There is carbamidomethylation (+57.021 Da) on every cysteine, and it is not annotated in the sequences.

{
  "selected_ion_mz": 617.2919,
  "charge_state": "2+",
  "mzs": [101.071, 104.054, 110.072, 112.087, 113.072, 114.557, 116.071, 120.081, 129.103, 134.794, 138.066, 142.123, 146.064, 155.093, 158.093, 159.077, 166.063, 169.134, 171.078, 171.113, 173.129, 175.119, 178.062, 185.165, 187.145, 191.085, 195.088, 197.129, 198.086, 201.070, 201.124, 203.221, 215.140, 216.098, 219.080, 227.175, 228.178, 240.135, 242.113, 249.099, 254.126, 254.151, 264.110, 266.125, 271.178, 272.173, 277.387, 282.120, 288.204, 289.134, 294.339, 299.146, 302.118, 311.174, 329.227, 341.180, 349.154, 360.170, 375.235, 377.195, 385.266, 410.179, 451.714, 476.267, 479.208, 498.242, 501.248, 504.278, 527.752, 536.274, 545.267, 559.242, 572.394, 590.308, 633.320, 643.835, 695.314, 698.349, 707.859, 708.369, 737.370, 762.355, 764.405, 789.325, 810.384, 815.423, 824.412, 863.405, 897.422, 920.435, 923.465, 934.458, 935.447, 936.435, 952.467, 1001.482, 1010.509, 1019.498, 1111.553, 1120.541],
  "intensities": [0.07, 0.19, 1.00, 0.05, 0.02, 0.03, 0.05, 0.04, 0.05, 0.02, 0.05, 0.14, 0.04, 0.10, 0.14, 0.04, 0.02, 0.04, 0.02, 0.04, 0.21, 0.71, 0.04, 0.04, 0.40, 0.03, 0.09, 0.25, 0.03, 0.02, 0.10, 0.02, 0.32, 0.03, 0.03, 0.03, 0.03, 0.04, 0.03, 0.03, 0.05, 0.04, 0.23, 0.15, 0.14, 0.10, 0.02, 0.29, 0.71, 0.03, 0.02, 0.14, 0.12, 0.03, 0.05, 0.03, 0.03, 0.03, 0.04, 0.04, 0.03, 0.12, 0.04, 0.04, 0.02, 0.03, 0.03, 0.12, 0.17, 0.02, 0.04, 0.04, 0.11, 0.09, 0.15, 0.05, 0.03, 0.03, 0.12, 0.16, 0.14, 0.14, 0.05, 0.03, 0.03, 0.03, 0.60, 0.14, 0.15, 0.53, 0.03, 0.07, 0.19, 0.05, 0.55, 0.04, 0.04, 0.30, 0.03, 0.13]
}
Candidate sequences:
* SGHQSFNVAMR | confident, 99%
Elemental formula: C51H80N18O16S
Monoisotopic mass: 1232.5720 Da
Error: -2.3 ppm
Bonds covered: 8 of 10
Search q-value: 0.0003
Protein match: Isocitrate dehydrogenase [NAD] subunit 1, mitochondrial (tca-6, Q7SFV4)
Protein positions: 124-134
Organism: Neurospora crassa
Neutral mass: 1232.569 Da
Order taken from the database: S1-G2, A9-M10
Annotated peaks: y1 175.119, y3 377.195, y4 476.267, y5 590.308, y6 737.370, y7 824.412, y8 952.467, y9++ 545.267, b3 282.120, b4 410.179, y1-NH3 158.093, y2-NH3 289.134, y3-NH3 360.170, y8-H2O 934.458, y8-NH3 935.447, b3-H2O 264.110, a3 254.126, imm. Q 101.071, imm. M 104.054, imm. H 110.072, imm. R-NH3 112.087, imm. F 120.081

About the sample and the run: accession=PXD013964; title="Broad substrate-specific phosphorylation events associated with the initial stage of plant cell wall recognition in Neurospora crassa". The sample material stems from Neurospora crassa. The sample: strain: FGSC 2489; genotype: wild type; medium: Vogel's salts, pre-grown on 2% sucrose; treatment: cellobiose; dose: 0.5%; time: 2 minute. Digest: trypsin. Spectra from Q Exactive.